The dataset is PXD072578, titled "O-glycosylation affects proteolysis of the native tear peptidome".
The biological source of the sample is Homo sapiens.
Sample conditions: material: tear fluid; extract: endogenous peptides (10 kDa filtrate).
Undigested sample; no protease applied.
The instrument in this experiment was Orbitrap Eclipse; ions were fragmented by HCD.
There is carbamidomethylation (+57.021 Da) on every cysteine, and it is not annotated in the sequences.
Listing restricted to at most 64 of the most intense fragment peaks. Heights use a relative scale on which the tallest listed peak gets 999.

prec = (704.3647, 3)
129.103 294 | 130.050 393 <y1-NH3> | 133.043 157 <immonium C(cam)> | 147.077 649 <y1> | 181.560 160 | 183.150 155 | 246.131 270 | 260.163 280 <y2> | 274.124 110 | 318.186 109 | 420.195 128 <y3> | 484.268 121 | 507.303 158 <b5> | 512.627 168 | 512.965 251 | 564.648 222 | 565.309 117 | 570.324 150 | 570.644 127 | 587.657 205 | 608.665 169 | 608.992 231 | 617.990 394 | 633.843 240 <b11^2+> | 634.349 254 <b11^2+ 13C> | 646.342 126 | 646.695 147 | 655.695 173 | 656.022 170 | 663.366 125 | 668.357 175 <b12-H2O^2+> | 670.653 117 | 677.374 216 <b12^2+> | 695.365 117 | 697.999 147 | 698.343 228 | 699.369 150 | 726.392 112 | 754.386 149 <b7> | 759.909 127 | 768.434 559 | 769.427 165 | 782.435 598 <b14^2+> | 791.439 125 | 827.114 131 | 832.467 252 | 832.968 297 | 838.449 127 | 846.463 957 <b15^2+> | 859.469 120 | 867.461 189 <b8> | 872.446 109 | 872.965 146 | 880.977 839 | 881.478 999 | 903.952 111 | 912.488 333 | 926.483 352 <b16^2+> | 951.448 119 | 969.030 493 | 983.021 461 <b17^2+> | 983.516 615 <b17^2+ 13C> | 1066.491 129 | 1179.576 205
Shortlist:
1) RGPPVSCIKRDSPIQCIQ (90%)
Modified residues: only the fixed ones | Formula: C88H151N29O27S2 | Calculated mass: 2110.0776 Da | Bond coverage: 9 of 17 | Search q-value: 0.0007 | From protein: Lactotransferrin (LTF, P02788) | Taxon: Homo sapiens | Precursor neutral mass: 2110.072 Da